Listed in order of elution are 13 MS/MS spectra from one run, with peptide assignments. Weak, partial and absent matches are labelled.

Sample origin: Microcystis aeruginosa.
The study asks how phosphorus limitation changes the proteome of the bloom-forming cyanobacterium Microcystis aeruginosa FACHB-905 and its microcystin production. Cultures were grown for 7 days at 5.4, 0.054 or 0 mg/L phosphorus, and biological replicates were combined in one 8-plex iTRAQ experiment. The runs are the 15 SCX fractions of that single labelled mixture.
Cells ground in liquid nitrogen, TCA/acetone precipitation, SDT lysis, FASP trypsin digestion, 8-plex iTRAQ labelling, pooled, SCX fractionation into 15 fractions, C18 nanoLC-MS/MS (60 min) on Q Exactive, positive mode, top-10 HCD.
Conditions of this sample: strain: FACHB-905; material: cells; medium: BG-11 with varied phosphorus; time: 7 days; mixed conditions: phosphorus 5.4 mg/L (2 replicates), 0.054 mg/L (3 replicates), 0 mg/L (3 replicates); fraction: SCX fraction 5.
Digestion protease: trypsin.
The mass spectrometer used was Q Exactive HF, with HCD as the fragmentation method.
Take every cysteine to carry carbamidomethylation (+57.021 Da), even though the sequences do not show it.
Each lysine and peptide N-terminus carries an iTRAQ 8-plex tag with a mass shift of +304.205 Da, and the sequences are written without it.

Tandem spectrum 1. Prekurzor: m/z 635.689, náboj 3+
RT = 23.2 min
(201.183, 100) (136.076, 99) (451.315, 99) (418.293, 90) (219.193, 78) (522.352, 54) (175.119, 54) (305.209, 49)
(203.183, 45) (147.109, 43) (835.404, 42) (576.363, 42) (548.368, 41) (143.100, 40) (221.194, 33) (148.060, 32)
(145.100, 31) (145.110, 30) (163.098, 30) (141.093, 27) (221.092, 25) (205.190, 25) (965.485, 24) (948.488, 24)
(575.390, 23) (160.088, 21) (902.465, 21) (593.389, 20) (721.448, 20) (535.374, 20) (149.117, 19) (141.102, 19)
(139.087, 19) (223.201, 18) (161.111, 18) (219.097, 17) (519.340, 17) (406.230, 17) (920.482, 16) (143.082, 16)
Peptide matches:
- ITGPCSVYGAAAK as its M+2 isotope | 0.99
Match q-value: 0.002
What each peak is: y1+ (451.315) | y2+ (522.352) | y3+ (593.389) | y5+ (721.448) | b1+ (418.293) | b2+ (519.340) | b3+ (576.363) | b6+ (920.482) | b6-H2O+ (902.465) | a3+ (548.368) | immonium Y (136.076) | whole tag (305.209)

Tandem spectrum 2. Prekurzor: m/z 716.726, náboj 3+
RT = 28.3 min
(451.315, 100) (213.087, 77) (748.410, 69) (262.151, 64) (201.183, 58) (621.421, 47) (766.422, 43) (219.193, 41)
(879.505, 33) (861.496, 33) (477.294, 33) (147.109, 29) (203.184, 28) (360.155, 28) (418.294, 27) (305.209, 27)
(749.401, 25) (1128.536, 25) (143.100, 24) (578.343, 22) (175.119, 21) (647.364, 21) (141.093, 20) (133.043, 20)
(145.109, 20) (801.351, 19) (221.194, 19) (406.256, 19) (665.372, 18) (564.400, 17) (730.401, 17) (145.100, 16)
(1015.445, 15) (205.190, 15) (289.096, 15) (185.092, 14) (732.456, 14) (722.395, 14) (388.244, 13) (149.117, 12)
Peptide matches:
- TATSTIPDFCQGIK as its M+1 isotope | 0.99
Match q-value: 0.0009
What each peak is: y1+ (451.315) | y2+ (564.400) | y3+ (621.421) | b1+ (406.256) | b2+ (477.294) | b3+ (578.343) | b4+ (665.372) | b5+ (766.422) | b6+ (879.505) | y4-NH3+ (732.456) | b4-H2O+ (647.364) | b5-H2O+ (748.410) | b6-H2O+ (861.496) | internal-PD-CO (185.092) | internal-PD (213.087) | internal-CQ (289.096) | internal-PDF (360.155) | immonium C(cam) (133.043) | whole tag (305.209)

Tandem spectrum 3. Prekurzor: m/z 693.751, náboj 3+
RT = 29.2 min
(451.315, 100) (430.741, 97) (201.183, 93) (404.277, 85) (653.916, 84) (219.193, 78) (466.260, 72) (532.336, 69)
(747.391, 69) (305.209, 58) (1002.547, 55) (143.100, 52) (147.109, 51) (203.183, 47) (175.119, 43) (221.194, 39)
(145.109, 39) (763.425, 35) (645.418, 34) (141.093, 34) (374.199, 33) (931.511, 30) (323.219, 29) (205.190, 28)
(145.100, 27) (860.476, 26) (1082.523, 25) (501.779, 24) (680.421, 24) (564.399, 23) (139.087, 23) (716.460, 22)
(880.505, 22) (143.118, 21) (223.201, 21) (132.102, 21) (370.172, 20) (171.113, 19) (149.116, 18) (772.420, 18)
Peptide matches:
- VQLATGKPGTNTGLL as its M+1 isotope | 0.85
- something unlisted | 0.15
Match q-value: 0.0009
What each peak is: y1+ (132.102) | y8+ (772.420) | b1+ (404.277) | b2+ (532.336) | b3+ (645.418) | b4+ (716.460) | b7++ (653.916) | b12-NH3++ (880.505) | internal-PGTN (370.172) | whole tag (305.209)

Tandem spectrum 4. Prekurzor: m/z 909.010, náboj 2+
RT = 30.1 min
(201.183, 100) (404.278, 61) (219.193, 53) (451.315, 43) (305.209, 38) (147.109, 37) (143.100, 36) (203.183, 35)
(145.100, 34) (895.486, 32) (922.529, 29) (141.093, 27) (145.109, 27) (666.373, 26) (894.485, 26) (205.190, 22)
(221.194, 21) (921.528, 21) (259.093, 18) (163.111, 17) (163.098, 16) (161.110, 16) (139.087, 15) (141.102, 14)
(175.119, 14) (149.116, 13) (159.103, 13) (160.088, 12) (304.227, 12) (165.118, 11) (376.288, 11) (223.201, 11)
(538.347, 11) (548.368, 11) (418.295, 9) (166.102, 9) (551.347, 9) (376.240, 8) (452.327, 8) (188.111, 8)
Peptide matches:
- VFDLDPNTASK as its M+2 isotope | 0.99
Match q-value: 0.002
What each peak is: y1+ (451.315) | y2+ (538.347) | y6+ (921.528) | b1+ (404.278) | b2+ (551.347) | b3+ (666.373) | b5+ (894.485) | a1+ (376.288) | whole tag (305.209) | b5+ isotope (895.486) | y6+ isotope (922.529)

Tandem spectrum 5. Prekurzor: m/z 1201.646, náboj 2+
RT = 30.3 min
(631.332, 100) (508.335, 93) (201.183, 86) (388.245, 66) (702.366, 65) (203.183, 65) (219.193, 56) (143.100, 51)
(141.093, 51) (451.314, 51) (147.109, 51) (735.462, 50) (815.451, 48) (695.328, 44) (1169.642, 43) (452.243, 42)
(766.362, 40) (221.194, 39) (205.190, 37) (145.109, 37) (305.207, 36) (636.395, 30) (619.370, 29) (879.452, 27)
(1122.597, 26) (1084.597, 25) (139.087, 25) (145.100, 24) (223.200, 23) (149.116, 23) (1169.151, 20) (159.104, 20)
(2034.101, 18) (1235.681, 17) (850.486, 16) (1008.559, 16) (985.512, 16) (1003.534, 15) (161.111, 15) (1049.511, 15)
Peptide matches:
- M[Oxidation]QDAITSVINSADVQGK as its M+1 isotope | 0.99
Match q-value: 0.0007
What each peak is: y1+ (451.314) | y2+ (508.335) | y3+ (636.395) | y4+ (735.462) | y5+ (850.486) | y7+ (1008.559) | y8+ (1122.597) | y9+ (1235.681) | b1+ (452.243) | b3+ (695.328) | b4+ (766.362) | b5+ (879.452) | y3-NH3+ (619.370) | b3-CH4SO+ (631.332) | b4-CH4SO+ (702.366) | b5-CH4SO+ (815.451) | b7-CH4SO+ (1003.534) | b7-H2O+ (1049.511)

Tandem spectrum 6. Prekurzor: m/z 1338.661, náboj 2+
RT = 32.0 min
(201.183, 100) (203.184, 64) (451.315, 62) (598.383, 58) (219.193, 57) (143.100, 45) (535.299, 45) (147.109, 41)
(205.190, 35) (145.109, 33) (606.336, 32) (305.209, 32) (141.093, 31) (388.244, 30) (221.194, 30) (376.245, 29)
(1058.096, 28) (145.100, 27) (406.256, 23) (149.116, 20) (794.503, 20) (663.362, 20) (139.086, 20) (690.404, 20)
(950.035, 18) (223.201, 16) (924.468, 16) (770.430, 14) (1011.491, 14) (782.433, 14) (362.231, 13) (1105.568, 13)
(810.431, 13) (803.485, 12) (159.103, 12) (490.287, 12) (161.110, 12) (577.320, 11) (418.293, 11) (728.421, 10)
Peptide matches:
- TEAGFNSINSSTDFEGDFK as its M+2 isotope | 0.98
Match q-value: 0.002
What each peak is: y1+ (451.315) | y2+ (598.383) | y4+ (770.430) | b1+ (406.256) | b2+ (535.299) | b3+ (606.336) | b4+ (663.362) | b5+ (810.431) | b6+ (924.468) | b7+ (1011.491) | a5+ (782.433) | whole tag (305.209)

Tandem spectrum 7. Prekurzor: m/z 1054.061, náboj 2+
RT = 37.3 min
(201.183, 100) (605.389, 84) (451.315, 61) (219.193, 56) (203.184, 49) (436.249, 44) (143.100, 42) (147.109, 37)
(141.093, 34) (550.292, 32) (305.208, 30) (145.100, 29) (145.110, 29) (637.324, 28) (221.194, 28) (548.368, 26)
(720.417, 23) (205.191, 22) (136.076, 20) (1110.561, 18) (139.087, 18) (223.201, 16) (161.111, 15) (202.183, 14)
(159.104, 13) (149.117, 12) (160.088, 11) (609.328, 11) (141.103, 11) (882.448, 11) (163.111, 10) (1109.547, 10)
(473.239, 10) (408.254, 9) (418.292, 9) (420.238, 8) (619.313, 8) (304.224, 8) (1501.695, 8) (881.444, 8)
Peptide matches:
- MNSPFLDYLN[Deamidated]GPK as its M+2 isotope | 0.90
What each peak is: y1+ (451.315) | y2+ (548.368) | y3+ (605.389) | y4+ (720.417) | b1+ (436.249) | b2+ (550.292) | b3+ (637.324) | b5+ (881.444) | b7+ (1109.547) | b3-H2O+ (619.313) | a1+ (408.254) | a3+ (609.328) | internal-PFLD (473.239) | immonium Y (136.076) | whole tag (305.208) | b5+ isotope (882.448)

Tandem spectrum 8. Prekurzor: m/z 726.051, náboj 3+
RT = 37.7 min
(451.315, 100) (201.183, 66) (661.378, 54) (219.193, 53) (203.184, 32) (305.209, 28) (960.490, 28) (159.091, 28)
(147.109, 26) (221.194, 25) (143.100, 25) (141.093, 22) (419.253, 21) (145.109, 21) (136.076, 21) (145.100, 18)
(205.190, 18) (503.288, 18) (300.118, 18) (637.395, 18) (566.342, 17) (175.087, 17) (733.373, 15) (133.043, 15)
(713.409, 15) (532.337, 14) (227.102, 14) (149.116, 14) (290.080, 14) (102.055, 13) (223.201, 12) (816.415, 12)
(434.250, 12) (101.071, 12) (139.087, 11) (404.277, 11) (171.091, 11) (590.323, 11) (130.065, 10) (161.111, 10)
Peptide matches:
- NLEPSDIQNFFDK as its M+1 isotope | 0.50
- NLEPSDIQN[Deamidated]FFDK | 0.35
- NLEPSDIQ[Deamidated]NFFDK | 0.15
The extra dalton could be deamidation or an isotope peak.
What each peak is (first sequence): y1+ (451.315) | y2+ (566.342) | y3+ (713.409) | b1+ (419.253) | b2+ (532.337) | b3+ (661.378) | b6+ (960.490) | internal-PSD (300.118) | immonium Q (101.071) | immonium E (102.055) | whole tag (305.209)

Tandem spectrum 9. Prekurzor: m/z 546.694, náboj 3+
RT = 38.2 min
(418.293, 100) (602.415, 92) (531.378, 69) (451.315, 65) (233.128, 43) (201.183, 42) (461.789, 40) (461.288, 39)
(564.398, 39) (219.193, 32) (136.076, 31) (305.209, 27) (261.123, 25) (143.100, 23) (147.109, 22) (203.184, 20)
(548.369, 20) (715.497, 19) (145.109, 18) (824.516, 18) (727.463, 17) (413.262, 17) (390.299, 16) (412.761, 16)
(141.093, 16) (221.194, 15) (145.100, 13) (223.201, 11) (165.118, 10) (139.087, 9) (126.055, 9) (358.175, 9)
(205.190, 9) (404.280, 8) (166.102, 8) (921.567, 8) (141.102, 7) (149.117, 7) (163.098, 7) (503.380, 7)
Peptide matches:
- LIAIPPYLK as its M+2 isotope | 0.99
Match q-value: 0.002
What each peak is: y1+ (451.315) | y2+ (564.398) | y3+ (727.463) | y4+ (824.516) | y4++ (412.761) | y5+ (921.567) | y5++ (461.288) | b1+ (418.293) | b2+ (531.378) | b3+ (602.415) | b4+ (715.497) | a1+ (390.299) | a2+ (503.380) | internal-PY-CO (233.128) | internal-PY (261.123) | internal-PPY (358.175) | immonium Y (136.076) | whole tag (305.209) | y4++ isotope (413.262) | y5++ isotope (461.789)

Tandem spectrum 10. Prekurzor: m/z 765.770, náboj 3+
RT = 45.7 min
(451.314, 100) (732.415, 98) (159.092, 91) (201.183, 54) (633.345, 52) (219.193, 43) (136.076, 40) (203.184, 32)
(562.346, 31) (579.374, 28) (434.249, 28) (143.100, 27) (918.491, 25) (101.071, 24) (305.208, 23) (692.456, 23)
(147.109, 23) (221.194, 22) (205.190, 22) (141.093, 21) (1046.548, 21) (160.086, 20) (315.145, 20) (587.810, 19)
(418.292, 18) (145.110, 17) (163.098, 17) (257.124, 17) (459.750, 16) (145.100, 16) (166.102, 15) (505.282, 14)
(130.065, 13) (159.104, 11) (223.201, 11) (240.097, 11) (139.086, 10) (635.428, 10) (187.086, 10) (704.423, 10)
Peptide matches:
- EAQVWQQVESLIQK as its M+1 isotope | 0.99
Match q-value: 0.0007
What each peak is: y1+ (451.314) | y2+ (579.374) | y3+ (692.456) | b1+ (434.249) | b2+ (505.282) | b3+ (633.345) | b4+ (732.415) | b5+ (918.491) | b6+ (1046.548) | y2-NH3+ (562.346) | a4+ (704.423) | internal-QQ (257.124) | internal-WQ (315.145) | immonium Q (101.071) | immonium W (159.092) | whole tag (305.208)

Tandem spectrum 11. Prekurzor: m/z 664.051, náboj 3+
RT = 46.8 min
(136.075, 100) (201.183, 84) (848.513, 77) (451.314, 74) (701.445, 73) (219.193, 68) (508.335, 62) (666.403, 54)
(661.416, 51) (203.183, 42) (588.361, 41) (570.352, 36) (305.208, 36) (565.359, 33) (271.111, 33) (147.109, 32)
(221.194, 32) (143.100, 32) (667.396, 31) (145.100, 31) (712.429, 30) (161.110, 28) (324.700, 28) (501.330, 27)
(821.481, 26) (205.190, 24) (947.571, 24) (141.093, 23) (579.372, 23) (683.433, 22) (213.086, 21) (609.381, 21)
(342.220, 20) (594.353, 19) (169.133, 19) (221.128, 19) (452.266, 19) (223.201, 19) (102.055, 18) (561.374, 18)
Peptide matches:
- PVSLFVETFGTGK | 0.99
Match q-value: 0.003
What each peak is: y1+ (451.314) | y2+ (508.335) | y3+ (609.381) | y4+ (666.403) | b2+ (501.330) | b3+ (588.361) | b4+ (701.445) | b5+ (848.513) | b6+ (947.571) | y4-H2O++ (324.700) | b3-H2O+ (570.352) | b4-H2O+ (683.433) | immonium E (102.055) | whole tag (305.208)

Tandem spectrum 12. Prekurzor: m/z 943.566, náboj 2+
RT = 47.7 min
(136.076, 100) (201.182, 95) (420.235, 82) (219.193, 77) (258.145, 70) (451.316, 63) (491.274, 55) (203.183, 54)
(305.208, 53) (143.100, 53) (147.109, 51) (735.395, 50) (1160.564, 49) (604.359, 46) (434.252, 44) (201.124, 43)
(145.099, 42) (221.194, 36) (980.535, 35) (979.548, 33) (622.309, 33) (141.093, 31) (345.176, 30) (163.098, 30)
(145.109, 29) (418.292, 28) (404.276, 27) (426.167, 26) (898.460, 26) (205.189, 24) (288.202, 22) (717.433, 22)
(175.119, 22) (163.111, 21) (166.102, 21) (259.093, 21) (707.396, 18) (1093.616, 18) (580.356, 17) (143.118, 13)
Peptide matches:
- DALLFDIIVEK as its M+2 isotope | 0.99
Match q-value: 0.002
What each peak is: y1+ (451.316) | y2+ (580.356) | b1+ (420.235) | b2+ (491.274) | b3+ (604.359) | b4+ (717.433) | b6+ (979.548)

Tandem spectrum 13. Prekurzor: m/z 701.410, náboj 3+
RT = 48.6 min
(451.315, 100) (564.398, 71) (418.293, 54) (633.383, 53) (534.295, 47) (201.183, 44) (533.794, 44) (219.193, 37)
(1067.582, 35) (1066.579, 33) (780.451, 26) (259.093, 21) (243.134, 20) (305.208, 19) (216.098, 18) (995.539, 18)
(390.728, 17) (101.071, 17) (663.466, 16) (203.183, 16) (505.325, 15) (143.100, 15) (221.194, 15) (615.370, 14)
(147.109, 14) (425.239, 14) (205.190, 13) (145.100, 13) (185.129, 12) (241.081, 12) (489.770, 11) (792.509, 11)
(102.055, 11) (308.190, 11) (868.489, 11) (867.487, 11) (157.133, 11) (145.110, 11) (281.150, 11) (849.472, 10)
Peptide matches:
- LSQFSQALEEVIK as its M+2 isotope | 0.99
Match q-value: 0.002
What each peak is: y1+ (451.315) | y2+ (564.398) | y3+ (663.466) | y4+ (792.509) | b1+ (418.293) | b2+ (505.325) | b3+ (633.383) | b4+ (780.451) | b5+ (867.487) | b6+ (995.539) | b7+ (1066.579) | b3-H2O+ (615.370) | b5-H2O+ (849.472) | internal-AL-CO (157.133) | internal-AL (185.129) | internal-SQ (216.098) | internal-EE-H2O (241.081) | internal-LE (243.134) | internal-EE (259.093) | immonium Q (101.071) | immonium E (102.055) | whole tag (305.208) | b5+ isotope (868.489) | b7+ isotope (1067.582)